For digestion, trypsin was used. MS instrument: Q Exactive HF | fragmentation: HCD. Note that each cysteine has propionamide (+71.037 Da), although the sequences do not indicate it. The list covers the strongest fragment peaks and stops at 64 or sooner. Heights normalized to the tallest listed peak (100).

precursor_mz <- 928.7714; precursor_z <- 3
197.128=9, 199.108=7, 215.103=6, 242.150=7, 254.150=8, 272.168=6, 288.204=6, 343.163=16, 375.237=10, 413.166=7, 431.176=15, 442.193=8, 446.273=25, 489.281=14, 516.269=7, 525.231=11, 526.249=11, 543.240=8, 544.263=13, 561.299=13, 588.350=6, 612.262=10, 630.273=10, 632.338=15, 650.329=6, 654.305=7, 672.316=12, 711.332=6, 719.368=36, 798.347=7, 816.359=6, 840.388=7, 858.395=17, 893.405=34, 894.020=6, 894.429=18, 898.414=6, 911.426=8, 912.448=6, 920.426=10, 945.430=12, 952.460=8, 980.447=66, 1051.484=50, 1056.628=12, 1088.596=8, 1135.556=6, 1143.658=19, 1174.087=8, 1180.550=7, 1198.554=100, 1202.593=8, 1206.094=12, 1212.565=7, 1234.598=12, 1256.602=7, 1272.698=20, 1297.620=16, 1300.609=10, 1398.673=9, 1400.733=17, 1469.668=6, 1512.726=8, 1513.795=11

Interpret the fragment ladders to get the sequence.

For the precursor at m/z 928.7714 in charge state 3+, the neutral mass is 2783.292 Da.

Beginning at water plus a proton (19.018), read the y ions from the C-terminus:
y2 288.204: +269.186 = a gap that could be L/I + R
y3 375.237: +87.033 = S
y4 446.273: +71.036 = A
y5 561.299: +115.026 = D
y6 632.338: +71.039 = A
y7 719.368: +87.030 = S
y8 893.405: +174.037 = C(+71.04)
y9 980.447: +87.042 = S
y10 1051.484: +71.037 = A
y11 1198.554: +147.070 = F
y12 1297.620: +99.066 = V
y13 1398.673: +101.053 = T
y14 1512.726: +114.053 = N
From the final y ion to the whole peptide (MH+): 1271.57 = an unassigned stretch

b series, N-terminal end first, starting from the mass of a proton (1.007):
b? 431.176: +430.169 = an unassigned stretch
b? 544.263: +113.087 = L/I
b? 672.316: +128.053 = Q
b? 858.395: +186.079 = W
b? 945.430: +87.035 = S

The complement of y 1512.726 lies 327.15 from b 945.430: an unassigned stretch

These steps get as far as <430.169>LQWS<327.15>NTVFASCSADAS<269.186>, leaving the gaps open. I and L are not distinguished.

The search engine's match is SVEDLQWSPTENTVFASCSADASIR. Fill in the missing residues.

- SVED: calculated 430.170, observed 430.169
- PTE: calculated 327.143, observed 327.15
- IR: calculated 269.185, observed 269.186
The whole peptide comes to 2783.271 Da, against 2783.292 measured.

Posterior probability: 0.99
Matched peaks: y2 at 288.204 | y3 at 375.237 | y4 at 446.273 | y5 at 561.299 | y6 at 632.338 | y7 at 719.368 | y8 at 893.405 | y9 at 980.447 | y10 at 1051.484 | y10^2+ at 526.249 | y11 at 1198.554 | y12 at 1297.620 | y13 at 1398.673 | y14 at 1512.726 | y17^2+ at 920.426 | b4 at 431.176 | b5 at 544.263 | b6 at 672.316 | b7 at 858.395 | b8 at 945.430 | y11-H2O at 1180.550 | y17-H2O^2+ at 911.426 | b4-H2O at 413.166 | b6-H2O at 654.305 | b7-H2O at 840.388 | b13-H2O at 1469.668 | a5 at 516.269 | int. PT at 199.108 | int. LQ at 242.150 | int. PTEN at 442.193 | int. PTENT at 543.240